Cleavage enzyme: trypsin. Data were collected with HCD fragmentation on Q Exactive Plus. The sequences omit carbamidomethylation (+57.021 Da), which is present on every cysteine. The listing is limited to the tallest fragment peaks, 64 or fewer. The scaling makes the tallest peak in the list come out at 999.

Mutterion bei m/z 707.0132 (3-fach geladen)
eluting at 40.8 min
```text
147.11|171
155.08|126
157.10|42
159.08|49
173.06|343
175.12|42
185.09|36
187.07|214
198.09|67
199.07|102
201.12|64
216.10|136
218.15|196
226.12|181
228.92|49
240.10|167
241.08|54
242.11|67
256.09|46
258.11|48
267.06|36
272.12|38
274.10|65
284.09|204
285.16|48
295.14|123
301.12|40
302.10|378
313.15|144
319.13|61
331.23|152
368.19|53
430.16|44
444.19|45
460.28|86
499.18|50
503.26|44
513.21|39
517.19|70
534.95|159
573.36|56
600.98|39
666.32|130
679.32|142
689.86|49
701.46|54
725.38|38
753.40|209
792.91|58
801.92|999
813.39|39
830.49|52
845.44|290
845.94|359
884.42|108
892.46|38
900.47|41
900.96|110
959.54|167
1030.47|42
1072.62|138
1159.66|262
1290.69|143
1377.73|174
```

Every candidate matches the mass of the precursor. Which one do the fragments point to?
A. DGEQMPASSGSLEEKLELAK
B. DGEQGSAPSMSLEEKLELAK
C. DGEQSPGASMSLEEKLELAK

Result: C, DGEQSPGASMSLEEKLELAK. In terms of matched b and y ions, the counts are 14 for A, 16 for B and 19 for C.

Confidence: very high
Annotation: y1 = 147.11 | int. PG = 155.08 | int. SP-CO = 157.10 | int. AS = 159.08 | b2 = 173.06 | int. SP = 185.09 | int. GE = 187.07 | int. QS-H2O = 198.09 | y2-NH3 = 201.12 | int. QS = 216.10 | y2 = 218.15 | int. PGA = 226.12 | int. EQ-H2O = 240.10 | int. SPG = 242.11 | int. EQ = 258.11 | a3 = 274.10 | b3-H2O = 284.09 | int. QSP-H2O = 295.14 | b3 = 302.10 | int. QSP = 313.15 | y3 = 331.23 | b4 = 430.16 | int. PGASM = 444.19 | y4 = 460.28 | b5-H2O = 499.18 | b5 = 517.19 | y5 = 573.36 | y6 = 701.46 | y14++ = 753.40 | y15-H2O++ = 792.91 | y15++ = 801.92 | y7 = 830.49 | y16++ = 845.44 | y16++ 13C = 845.94 | y17-NH3++ = 900.96 | y8 = 959.54 | y9 = 1072.62 | y10 = 1159.66 | y11 = 1290.69 | y12 = 1377.73